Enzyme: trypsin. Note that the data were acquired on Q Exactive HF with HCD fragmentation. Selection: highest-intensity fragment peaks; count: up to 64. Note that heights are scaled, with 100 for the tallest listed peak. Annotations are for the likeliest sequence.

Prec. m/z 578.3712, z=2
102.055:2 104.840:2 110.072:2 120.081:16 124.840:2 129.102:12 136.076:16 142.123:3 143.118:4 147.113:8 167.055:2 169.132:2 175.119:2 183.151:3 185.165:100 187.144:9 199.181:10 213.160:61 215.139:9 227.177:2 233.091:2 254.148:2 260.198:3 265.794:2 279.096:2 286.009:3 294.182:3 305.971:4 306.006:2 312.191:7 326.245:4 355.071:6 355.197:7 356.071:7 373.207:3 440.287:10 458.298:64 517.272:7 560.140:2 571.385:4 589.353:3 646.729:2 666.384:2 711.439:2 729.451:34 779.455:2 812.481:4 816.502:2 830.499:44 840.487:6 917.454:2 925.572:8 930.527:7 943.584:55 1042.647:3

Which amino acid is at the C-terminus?
Lysine, K.

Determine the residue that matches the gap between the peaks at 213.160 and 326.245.
The gap equals 113.085 and corresponds to leucine or isoleucine (L/I), which has a residue mass of 113.084.

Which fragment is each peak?
y1+ = 147.113 | y2+ = 260.198 | y4+ = 458.298 | y5+ = 571.385 | y7+ = 729.451 | y8+ = 830.499 | y9+ = 943.584 | y10+ = 1042.647 | b2+ = 213.160 | b3+ = 326.245 | y1-H2O+ = 129.102 | y4-H2O+ = 440.287 | y7-H2O+ = 711.439 | y8-H2O+ = 812.481 | y9-H2O+ = 925.572 | a2+ = 185.165 | internal LT-CO = 187.144 | internal LT = 215.139 | internal TLP-H2O = 294.182 | internal TLP = 312.191 | internal LTGT = 373.207

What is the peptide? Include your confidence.
IVLTGTLPTLK
Probability correct: 99%
Next best: n/a